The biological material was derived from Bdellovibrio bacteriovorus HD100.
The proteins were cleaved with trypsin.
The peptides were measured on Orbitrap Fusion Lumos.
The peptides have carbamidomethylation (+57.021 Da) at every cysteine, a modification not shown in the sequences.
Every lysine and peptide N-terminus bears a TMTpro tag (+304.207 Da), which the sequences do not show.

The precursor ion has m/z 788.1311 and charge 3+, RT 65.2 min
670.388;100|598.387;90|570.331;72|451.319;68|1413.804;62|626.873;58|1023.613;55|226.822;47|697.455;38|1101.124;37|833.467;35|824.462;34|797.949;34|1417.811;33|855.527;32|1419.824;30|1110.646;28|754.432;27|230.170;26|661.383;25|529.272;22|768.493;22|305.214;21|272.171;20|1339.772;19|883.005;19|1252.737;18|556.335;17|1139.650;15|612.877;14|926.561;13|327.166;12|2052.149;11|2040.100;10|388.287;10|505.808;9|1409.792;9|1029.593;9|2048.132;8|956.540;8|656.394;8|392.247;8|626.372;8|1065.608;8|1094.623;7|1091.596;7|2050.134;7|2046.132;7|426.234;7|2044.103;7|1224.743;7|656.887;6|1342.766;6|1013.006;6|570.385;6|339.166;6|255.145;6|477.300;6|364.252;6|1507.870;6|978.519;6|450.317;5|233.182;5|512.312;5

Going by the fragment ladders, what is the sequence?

The precursor sits at m/z 788.1311 with charge 3+, so the neutral mass is 2361.371 Da.

From the C-terminus, the y series, with water plus one proton (19.018) as its origin:
y1 451.319: +432.301 = K(+304.21)
y2 598.387: +147.068 = F
y3 697.455: +99.068 = V
y4 768.493: +71.038 = A
y5 855.527: +87.034 = S
y6 926.561: +71.034 = A
y7 1023.613: +97.052 = P
y8 1110.646: +87.033 = S
y 1409.792: +299.146 = a mass that would fit L/I + W
Last y ion to whole peptide (MH+): 952.59 = an unread stretch

b ladder from the N-terminus, baseline proton = 1.007:
b1 392.247: +391.240 = S with the terminal +304.21
b 1139.650: +747.403 = an unread stretch
b 1252.737: +113.087 = L/I
b 1339.772: +87.035 = S
b 1507.870: +168.098 = a mass that would fit A + P

Across the two ladders, b 392.247 to the complement of y 1409.792: 561.35 = a mass that would fit E + K(+304.21)
Across the two ladders, b 1139.650 to the complement of y 1409.792: 186.06 = a mass that would fit A + D, or E + G

From these steps alone: S[561.35][186.06]LSPASAVFK. L is written for L/I.

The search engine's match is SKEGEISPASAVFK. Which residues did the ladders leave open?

- K[+304.2071]E: calculated 561.345, observed 561.35
- GE: calculated 186.064, observed 186.06
Whole peptide: calculated 2361.373 Da, measured 2361.371.

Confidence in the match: 0.99
Peak identities: 305.21 whole tag; 327.17 internal PASA; 364.25 a1; 392.25 b1; 426.23 internal PASAV; 451.32 y1; 477.30 b3(2+); 505.81 b4(2+); 512.31 y7(2+); 570.33 b5(2+); 598.39 y2; 626.87 b6(2+); 661.38 b7-18(2+); 670.39 b7(2+); 697.46 y3; 754.43 b9(2+); 768.49 y4; 797.95 b10(2+); 824.46 b11-18(2+); 833.47 b11(2+); 855.53 y5; 883.01 b12(2+); 926.56 y6; 956.54 b13(2+); 1023.61 y7; 1110.65 y8; 1139.65 b5; 1224.74 a6; 1252.74 b6; 1339.77 b7; 1409.79 y11; 1507.87 b9